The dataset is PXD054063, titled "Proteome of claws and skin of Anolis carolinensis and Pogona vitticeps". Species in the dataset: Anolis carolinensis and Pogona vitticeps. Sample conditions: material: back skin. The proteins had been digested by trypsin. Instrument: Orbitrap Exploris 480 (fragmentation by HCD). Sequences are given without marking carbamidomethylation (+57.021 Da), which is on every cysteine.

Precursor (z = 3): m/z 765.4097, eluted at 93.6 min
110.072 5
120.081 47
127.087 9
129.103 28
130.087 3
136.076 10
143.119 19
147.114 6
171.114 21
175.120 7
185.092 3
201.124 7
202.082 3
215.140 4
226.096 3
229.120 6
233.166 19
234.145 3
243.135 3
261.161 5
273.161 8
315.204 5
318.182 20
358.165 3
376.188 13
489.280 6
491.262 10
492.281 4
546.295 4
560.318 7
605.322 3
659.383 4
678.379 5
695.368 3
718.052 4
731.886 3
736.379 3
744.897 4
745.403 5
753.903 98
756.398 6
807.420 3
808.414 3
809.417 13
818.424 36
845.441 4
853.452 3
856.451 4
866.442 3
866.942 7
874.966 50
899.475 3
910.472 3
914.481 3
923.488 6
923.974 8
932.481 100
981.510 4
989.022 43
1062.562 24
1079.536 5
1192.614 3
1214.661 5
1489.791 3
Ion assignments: 175.12 = y1, 981.51 = y8, 491.26 = y8++, 605.32 = y10++, 753.90 = y13++, 818.42 = y14++, 874.97 = y15++, 932.48 = y16++, 989.02 = y17++, 1062.56 = y18++, 171.11 = b2, 318.18 = b3, 546.30 = b5, 659.38 = b6, 736.38 = y6-NH3, 744.90 = y13-H2O++, 809.42 = y14-H2O++, 923.97 = y16-NH3++, 143.12 = a2, 201.12 = int. TV, 215.14 = int. LE-CO, 229.12 = int. ID, 233.17 = int. FI-CO, 243.14 = int. LE, 261.16 = int. FI, 358.17 = int. DLE, 376.19 = int. FID, 120.08 = imm(F), 136.08 = imm(Y), 745.40 = y13-H2O++ 13C
Interpretation: AVFIDLEPTVIDEVRTGTYR - 90%
PTMs: none | Precursor mass error: +5.2 ppm | Share of listed intensity explained: 77% | Bond coverage: 9 of 19 | Protein match: Tubulin alpha chain (LOC110073670, A0ABM5FNT6) | Species: Pogona vitticeps